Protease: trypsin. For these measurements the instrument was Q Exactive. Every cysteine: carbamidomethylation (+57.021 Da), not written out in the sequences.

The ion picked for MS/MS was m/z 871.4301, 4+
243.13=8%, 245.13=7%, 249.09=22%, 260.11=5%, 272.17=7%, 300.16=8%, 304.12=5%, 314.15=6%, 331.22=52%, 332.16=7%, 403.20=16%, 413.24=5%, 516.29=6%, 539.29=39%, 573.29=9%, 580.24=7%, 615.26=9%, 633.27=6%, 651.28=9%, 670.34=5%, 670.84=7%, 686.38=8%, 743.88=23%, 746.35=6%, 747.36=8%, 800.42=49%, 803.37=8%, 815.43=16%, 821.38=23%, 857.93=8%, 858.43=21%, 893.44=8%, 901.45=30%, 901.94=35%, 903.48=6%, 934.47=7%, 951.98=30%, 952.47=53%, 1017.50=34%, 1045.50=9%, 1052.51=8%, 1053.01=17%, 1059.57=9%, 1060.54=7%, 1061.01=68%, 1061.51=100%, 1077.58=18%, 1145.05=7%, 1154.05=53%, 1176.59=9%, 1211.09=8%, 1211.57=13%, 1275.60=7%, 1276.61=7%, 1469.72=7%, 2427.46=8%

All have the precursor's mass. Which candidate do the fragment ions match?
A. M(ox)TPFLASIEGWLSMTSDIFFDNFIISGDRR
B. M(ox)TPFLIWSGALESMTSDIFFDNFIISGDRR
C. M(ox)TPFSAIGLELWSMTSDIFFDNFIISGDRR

Pick C, M(ox)TPFSAIGLELWSMTSDIFFDNFIISGDRR. Matched b and y fragment ions: 12 for A, 12 for B and 18 for C.

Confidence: almost certain, 99%
Assignments: 331.22 y_2, 1077.58 y_9, 539.29 y_9^2, 670.34 y_11^2, 743.88 y_12^2, 800.42 y_13^2, 857.93 y_14^2, 901.45 y_15^2, 951.98 y_16^2, 1017.50 y_17^2, 1061.01 y_18^2, 1154.05 y_19^2, 249.09 b_2, 580.24 b_5, 651.28 b_6, 821.38 b_8, 934.47 b_9, 1176.59 b_11, 243.13 y_4-H2O^2, 1059.57 y_9-H2O, 1060.54 y_9-NH3, 1469.72 y_12-NH3, 1052.51 y_18-NH3^2, 1145.05 y_19-H2O^2, 633.27 b_6-H2O, 746.35 b_7-H2O, 803.37 b_8-H2O, 1045.50 b_10-H2O, 245.13 internal-PF, 300.16 internal-GLE, 304.12 internal-TSD, 332.16 internal-PFS, 403.20 internal-PFSA, 413.24 internal-IGLE, 670.84 y_11^2 13C, 952.47 y_16^2 13C, 1053.01 y_18-NH3^2 13C, 1061.51 y_18^2 13C